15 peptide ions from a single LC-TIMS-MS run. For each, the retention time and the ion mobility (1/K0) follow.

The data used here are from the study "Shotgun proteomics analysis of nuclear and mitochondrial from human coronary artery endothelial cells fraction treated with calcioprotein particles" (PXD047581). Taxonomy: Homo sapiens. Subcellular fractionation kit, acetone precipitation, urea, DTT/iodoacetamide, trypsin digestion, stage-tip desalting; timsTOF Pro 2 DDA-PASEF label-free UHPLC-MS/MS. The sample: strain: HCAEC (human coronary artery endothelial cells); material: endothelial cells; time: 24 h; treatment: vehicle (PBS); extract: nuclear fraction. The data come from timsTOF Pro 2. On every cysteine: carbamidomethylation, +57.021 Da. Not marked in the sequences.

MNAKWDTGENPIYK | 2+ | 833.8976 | 21.5 min | 1.052
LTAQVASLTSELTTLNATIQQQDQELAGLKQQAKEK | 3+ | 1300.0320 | 49.2 min | 1.290
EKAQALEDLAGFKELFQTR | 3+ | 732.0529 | 43.3 min | 0.969
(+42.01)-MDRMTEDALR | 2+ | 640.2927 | 27.3 min | 0.969
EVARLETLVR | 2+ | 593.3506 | 21.0 min | 0.931
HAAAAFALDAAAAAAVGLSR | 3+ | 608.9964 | 43.4 min | 0.959
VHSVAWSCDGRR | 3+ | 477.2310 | 8.8 min | 0.786
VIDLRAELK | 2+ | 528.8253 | 23.4 min | 0.888
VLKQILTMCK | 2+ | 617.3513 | 20.7 min | 0.932
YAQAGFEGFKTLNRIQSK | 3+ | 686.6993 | 25.0 min | 0.949
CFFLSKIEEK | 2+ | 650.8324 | 26.9 min | 0.981
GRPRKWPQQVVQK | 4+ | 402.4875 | 8.3 min | 0.754
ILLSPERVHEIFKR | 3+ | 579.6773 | 28.1 min | 0.858
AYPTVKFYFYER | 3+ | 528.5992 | 33.9 min | 0.791
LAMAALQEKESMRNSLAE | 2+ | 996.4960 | 26.3 min | 1.246